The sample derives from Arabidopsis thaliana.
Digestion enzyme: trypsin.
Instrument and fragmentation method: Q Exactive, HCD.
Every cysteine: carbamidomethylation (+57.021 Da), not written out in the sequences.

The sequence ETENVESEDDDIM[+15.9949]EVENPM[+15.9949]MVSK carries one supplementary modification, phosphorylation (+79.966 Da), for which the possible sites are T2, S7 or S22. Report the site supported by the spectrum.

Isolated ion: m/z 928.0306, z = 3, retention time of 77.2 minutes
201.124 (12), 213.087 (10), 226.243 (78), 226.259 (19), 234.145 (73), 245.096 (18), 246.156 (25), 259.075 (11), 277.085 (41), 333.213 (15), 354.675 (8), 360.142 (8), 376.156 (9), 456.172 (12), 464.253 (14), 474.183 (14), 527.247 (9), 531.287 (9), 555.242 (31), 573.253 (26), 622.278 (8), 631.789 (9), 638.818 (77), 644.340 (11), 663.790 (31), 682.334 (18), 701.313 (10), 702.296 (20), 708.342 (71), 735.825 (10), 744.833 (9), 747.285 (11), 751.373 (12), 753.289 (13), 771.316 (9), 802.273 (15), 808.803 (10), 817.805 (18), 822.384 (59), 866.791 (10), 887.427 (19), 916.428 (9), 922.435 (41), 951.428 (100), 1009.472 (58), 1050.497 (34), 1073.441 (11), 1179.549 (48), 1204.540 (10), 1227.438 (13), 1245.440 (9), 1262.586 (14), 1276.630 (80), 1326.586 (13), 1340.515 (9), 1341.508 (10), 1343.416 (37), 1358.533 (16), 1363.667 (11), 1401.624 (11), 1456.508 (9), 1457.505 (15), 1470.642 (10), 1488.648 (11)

The observation of b4 at 474.183, b5 at 573.253 and b6 at 702.296 is consistent with S7 and inconsistent with T2. The ion evidence from y2 at 234.145, y6 at 708.342 and y8 at 951.428 matches a modified S7 and not a modification on S22. The site of modification is S7; the peptide is ETENVES[+79.9663]EDDDIM[+15.9949]EVENPM[+15.9949]MVSK.

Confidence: probable, 95%
Matched peaks:
ion	m/z
y2	234.145
y3	333.213
y4	464.253
y6	708.342
y6++	354.675
y7	822.384
y8	951.428
y9	1050.497
y10	1179.549
y11	1326.586
y11++	663.790
b3	360.142
b4	474.183
b5	573.253
b6	702.296
b11	1343.416
b12	1456.508
y6-CH4SO	644.340
y8-CH4SO	887.427
y11-CH4SO++	631.789
b2-H2O	213.087
b4-H2O	456.172
b5-H2O	555.242
b7-H3PO4	771.316
b11-H3PO4	1245.440
b12-H3PO4	1358.533
int(PM[+15.9949])	245.096
int(M[+15.9949]E-H2O)	259.075
int(M[+15.9949]E)	277.085
int(DIM[+15.9949])	376.156
b12 isotope	1457.505